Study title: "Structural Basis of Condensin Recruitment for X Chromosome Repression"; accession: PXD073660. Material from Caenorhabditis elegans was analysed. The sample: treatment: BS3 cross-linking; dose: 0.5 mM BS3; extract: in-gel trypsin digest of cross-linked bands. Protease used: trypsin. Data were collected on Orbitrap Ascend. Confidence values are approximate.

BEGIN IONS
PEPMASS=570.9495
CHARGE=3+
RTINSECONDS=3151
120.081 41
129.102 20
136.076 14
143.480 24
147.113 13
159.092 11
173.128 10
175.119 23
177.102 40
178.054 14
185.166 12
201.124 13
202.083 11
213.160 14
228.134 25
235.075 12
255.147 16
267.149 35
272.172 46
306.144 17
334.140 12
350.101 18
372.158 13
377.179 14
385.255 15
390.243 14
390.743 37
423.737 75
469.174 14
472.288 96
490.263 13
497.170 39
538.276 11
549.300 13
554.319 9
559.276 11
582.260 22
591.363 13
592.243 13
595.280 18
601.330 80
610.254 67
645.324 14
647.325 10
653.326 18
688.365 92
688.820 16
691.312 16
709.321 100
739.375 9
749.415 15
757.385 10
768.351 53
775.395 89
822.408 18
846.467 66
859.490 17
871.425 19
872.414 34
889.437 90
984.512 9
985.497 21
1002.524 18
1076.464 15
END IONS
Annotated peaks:
120.081  imm F
173.128  int(SL-CO)
175.119  y_1
185.166  int(IV-CO)
201.124  int(SL)
202.083  int(NS)
213.160  int(IV)
228.134  y_4-NH3(2+)
235.075  b_2
255.147  y_2-NH3
272.172  y_2
350.101  b_3
385.255  y_3
469.174  a_4
472.288  y_4
497.170  b_4
582.260  a_5
592.243  b_5-H2O
601.330  y_5
610.254  b_5
645.324  b_6-CH4SO
688.365  y_6
691.312  b_6-H2O
709.321  b_6
757.385  y_7-H2O
775.395  y_7
822.408  b_7
871.425  y_8-H2O
872.414  y_8-NH3
889.437  y_8
984.512  y_9-H2O
985.497  y_9-NH3
1002.524  y_9
Sequences that fit:
* M[+15.9949]SDFIVLNSSESLPR - 99%
Calculated monoisotopic mass: 1709.8294 Da | Matched intensity: 63% | Cleavages seen: 13 of 14 | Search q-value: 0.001 | From protein: Condensin complex subunit dpy-26 (dpy-26, G5EGE9) | Taxon: Caenorhabditis elegans | Precursor neutral mass: 1709.827 Da